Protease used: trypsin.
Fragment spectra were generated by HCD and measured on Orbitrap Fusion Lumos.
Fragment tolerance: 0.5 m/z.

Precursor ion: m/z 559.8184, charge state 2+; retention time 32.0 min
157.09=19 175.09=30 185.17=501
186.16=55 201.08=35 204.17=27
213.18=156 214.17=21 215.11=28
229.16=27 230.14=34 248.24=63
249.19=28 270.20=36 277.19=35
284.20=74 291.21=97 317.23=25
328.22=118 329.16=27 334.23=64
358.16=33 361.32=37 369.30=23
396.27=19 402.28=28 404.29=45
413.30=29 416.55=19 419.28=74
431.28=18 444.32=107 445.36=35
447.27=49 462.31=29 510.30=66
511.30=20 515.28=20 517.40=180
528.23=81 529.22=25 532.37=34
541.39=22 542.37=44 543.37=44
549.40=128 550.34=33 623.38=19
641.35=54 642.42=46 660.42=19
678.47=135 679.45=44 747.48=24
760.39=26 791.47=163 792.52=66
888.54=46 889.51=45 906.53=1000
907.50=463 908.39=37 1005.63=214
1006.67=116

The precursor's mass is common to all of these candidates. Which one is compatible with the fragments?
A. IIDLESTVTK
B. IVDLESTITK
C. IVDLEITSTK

Chosen: B (IVDLESTITK).

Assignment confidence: 0.99
Labelled peaks: 248.24 is y2, 361.32 is y3, 462.31 is y4, 549.40 is y5, 678.47 is y6, 791.47 is y7, 906.53 is y8, 1005.63 is y9, 213.18 is b2, 328.22 is b3, 230.14 is y2-18, 444.32 is y4-18, 532.37 is y5-17, 660.42 is y6-18, 888.54 is y8-18, 185.17 is a2, 413.30 is a4, 542.37 is a5, 550.34 is y5+i, 679.45 is y6+i, 792.52 is y7+i, 907.50 is y8+i, 1006.67 is y9+i